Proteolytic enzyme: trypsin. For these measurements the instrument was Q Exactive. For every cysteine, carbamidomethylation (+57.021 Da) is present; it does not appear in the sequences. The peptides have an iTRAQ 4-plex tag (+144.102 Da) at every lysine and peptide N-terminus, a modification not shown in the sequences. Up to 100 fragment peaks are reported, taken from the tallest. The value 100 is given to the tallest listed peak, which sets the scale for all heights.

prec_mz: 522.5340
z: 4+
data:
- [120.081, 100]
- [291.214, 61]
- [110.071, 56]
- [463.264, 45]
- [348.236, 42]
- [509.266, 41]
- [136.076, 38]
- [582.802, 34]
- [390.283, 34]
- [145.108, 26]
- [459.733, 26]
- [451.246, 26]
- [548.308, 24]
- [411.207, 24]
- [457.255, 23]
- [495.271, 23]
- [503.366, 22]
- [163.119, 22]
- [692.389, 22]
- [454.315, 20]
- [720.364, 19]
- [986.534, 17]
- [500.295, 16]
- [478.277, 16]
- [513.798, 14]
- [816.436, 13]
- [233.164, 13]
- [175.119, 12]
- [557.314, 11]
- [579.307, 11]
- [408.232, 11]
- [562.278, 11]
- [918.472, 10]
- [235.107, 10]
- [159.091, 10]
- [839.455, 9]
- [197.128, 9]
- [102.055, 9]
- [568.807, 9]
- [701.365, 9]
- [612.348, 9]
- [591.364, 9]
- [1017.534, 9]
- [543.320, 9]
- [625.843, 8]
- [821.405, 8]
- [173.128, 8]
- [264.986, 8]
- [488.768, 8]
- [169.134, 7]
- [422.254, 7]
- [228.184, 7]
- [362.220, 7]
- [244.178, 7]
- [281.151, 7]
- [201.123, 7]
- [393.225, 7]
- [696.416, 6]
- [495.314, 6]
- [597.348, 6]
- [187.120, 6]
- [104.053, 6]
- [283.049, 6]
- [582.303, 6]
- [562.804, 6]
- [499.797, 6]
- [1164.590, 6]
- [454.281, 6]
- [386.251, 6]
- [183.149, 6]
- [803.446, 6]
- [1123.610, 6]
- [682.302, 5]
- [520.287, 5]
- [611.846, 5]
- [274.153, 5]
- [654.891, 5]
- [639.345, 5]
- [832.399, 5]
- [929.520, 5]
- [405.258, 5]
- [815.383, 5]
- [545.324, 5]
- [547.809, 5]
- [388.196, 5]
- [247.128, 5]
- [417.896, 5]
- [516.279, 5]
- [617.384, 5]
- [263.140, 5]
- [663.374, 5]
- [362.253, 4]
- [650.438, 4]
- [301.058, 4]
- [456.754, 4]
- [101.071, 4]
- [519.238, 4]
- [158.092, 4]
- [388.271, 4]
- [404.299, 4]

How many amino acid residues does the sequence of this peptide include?
Length: 14 residues.

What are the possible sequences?
DKCEPVFLFSLN[+0.9840]GK
Assignment confidence: 0.99
Close rivals: none in contention

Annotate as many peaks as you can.
  102.055 Imm-E
  120.081 Imm-F
  145.108 tag ion
  291.214 y1+
  348.236 y2+
  411.207 b4++
  459.733 b5++
  463.264 y3+
  509.266 b6++
  562.278 internal-KCE
  582.802 b7++
  639.345 b8++
  663.374 y5+
  821.405 b4+
  918.472 b5+
  1017.534 b6+
  1164.590 b7+

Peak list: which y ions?
y1, y2, y3 and y5.